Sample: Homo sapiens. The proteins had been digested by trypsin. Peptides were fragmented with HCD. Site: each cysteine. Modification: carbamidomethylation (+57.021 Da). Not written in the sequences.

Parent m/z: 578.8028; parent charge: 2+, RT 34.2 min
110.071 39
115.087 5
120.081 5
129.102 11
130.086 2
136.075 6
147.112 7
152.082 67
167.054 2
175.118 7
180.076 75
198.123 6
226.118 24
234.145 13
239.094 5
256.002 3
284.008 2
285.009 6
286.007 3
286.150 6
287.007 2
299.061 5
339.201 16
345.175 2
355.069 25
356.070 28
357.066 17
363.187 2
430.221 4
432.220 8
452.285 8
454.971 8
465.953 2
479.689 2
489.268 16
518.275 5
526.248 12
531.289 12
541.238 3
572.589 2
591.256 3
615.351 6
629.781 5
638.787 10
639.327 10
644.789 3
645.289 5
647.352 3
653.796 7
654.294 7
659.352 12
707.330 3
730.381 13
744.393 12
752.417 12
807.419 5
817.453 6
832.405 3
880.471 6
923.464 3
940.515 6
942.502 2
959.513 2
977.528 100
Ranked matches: {"[Acetyl]-HPQLLYESK": 0.99}
Modifications: acetylation on the N-terminus; Theoretical neutral mass: 1155.5924 Da; Precursor error: -1.2 ppm; Neutral mass: 1155.591 Da; Order not shown by the fragments: none
Fragment assignments: [(110.071, "immonium H"), (129.102, "y1-H2O"), (130.086, "y1-NH3"), (136.075, "immonium Y"), (147.112, "y1"), (152.082, "a1"), (180.076, "b1"), (198.123, "internal PQ-CO"), (226.118, "internal PQ"), (234.145, "y2"), (339.201, "internal PQL"), (345.175, "y3-H2O"), (363.187, "y3"), (452.285, "internal PQLL"), (489.268, "y8²⁺"), (518.275, "b4"), (526.248, "y4"), (615.351, "internal PQLLY"), (639.327, "y5"), (744.393, "internal PQLLYE"), (752.417, "y6"), (880.471, "y7"), (923.464, "b7"), (959.513, "y8-H2O"), (977.528, "y8")]